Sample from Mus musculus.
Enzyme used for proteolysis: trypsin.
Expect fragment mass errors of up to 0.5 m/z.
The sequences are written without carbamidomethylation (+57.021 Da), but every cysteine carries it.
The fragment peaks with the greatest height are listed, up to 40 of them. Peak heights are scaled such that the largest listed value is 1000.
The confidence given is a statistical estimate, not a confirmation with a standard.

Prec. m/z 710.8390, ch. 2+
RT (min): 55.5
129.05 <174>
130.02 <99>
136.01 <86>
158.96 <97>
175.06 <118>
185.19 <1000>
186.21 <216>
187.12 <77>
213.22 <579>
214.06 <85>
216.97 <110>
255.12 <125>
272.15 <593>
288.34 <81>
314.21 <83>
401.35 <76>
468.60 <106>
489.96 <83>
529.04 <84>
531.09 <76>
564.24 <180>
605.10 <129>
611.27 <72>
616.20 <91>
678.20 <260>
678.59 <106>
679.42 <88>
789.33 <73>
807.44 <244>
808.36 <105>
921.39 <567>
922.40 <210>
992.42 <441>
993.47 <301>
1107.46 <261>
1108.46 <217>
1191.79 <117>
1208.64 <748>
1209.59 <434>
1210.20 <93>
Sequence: VITN(+0.98)ANENYEPR - low; else VITNAN(+0.98)ENYEPR - very low
The peaks do not settle the modification site.
Neutral mass: 1419.663 Da
Marked peaks for the leading candidate:
129.05 <174> <unassigned>
130.02 <99> <unassigned>
136.01 <86> <Y immonium>
158.96 <97> <unassigned>
175.06 <118> <y1>
185.19 <1000> <a2>
186.21 <216> <unassigned>
187.12 <77> <unassigned>
213.22 <579> <b2>
214.06 <85> <unassigned>
216.97 <110> <unassigned>
255.12 <125> <y2-NH3>
272.15 <593> <y2>
288.34 <81> <unassigned>
314.21 <83> <b3>
401.35 <76> <unassigned>
468.60 <106> <unassigned>
489.96 <83> <unassigned>
529.04 <84> <unassigned>
531.09 <76> <unassigned>
564.24 <180> <y4>
605.10 <129> <unassigned>
611.27 <72> <unassigned>
616.20 <91> <unassigned>
678.20 <260> <y5>
678.59 <106> <unassigned>
679.42 <88> <unassigned>
789.33 <73> <y6-H2O>
807.44 <244> <y6>
808.36 <105> <y6+i>
921.39 <567> <y7>
922.40 <210> <y7+i>
992.42 <441> <y8>
993.47 <301> <y8+i>
1107.46 <261> <y9>
1108.46 <217> <y9+i>
1191.79 <117> <unassigned>
1208.64 <748> <y10>
1209.59 <434> <y10+i>
1210.20 <93> <unassigned>